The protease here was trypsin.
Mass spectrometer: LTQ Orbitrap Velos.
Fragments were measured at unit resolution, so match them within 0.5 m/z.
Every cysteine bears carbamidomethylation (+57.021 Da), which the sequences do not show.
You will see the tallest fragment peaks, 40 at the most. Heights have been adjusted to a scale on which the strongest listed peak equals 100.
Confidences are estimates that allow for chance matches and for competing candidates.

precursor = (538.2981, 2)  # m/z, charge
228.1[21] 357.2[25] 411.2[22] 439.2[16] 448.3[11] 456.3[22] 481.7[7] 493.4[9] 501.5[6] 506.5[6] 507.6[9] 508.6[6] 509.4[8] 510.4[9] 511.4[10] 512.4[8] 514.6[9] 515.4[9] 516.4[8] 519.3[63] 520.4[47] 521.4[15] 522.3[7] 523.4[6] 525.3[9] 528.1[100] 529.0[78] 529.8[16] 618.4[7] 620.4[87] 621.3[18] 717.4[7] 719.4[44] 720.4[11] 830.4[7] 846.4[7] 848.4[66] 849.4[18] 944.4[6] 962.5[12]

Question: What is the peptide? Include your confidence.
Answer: INEVTATTVK [high]

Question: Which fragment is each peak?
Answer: 448.3 = y4+ | 519.3 = y5+ | 620.4 = y6+ | 719.4 = y7+ | 848.4 = y8+ | 962.5 = y9+ | 481.7 = y9++ | 228.1 = b2+ | 357.2 = b3+ | 456.3 = b4+ | 830.4 = b8+ | 944.4 = y9-H2O+ | 439.2 = b4-NH3+ | 621.3 = y6+ M+1 | 720.4 = y7+ M+1 | 849.4 = y8+ M+1

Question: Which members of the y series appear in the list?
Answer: y4, y5, y6, y7, y8 and y9.

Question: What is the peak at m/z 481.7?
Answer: The ion at m/z 481.7 is y9++, corresponding to the last 9 residues (NEVTATTVK), charge 2+.

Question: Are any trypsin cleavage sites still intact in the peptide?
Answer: No missed sites.

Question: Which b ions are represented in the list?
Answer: b2, b3, b4 and b8.